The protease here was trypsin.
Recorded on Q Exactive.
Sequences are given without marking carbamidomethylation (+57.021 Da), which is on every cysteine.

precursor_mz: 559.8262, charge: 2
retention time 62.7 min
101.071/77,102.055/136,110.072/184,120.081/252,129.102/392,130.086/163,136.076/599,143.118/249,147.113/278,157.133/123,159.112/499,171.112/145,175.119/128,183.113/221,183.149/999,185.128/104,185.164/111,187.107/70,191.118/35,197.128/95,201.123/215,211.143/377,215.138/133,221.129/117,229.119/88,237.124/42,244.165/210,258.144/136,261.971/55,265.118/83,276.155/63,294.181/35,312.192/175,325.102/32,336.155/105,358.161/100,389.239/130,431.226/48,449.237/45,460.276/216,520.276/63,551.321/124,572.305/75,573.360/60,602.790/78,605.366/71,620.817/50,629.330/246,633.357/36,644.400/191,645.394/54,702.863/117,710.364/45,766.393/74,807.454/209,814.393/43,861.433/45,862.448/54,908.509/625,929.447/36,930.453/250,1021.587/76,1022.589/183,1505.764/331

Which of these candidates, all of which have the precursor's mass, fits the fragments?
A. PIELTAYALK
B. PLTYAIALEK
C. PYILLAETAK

B - PLTYAIALEK.

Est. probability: 0.99
Labelled peaks: 102.055 is imm(E) | 129.102 is y1-H2O | 130.086 is y1-NH3 | 136.076 is imm(Y) | 147.113 is y1 | 157.133 is int(AI-CO) | 183.149 is a2 | 185.128 is int(AI) | 197.128 is int(LT-H2O) | 211.143 is b2 | 215.138 is int(LT) | 237.124 is int(TY-CO) | 258.144 is y2-H2O | 265.118 is int(TY) | 276.155 is y2 | 294.181 is b3-H2O | 312.192 is b3 | 336.155 is int(TYA) | 389.239 is y3 | 449.237 is int(LTYA) | 460.276 is y4 | 573.360 is y5 | 644.400 is y6 | 807.454 is y7 | 908.509 is y8 | 1021.587 is y9